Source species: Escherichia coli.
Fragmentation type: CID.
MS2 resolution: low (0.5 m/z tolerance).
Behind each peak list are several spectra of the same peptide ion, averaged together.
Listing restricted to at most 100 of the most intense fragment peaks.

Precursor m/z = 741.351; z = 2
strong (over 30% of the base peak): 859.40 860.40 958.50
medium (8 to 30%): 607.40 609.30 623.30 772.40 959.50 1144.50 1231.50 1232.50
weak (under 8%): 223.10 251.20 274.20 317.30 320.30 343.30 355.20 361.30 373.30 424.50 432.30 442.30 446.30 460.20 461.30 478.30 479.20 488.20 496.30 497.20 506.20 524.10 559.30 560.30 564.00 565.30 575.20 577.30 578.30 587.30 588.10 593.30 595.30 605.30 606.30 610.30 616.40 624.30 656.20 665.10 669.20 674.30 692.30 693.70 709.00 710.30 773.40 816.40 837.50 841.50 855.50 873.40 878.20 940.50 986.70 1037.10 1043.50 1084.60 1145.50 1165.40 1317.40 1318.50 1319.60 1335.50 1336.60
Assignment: YSSWVSYYEGIK (0.99)
Modified residues: none | Theoretical neutral mass: 1480.6874 Da | Explained intensity: 80% | Protein: Glucans biosynthesis glucosyltransferase H (mdoH, P62517) | Taxon: Escherichia coli
What each peak is: y3 (317.30), b3-18 (320.30), a4 (496.30), b4-18 (506.20), b4 (524.10), a5 (595.30), b5-18 (605.30), b5-18 M+1 (606.30), y10-18^2 (607.40), y5 (609.30), y5 M+1 (610.30), b5 (623.30), b5 M+1 (624.30), y6 (772.40), y6 M+1 (773.40), y7 (859.40), y7 M+1 (860.40), y8 (958.50), y8 M+1 (959.50), y9 (1144.50), y9 M+1 (1145.50), y10 (1231.50), y10 M+1 (1232.50), y11 (1318.50), y11 M+1 (1319.60), b11 (1335.50)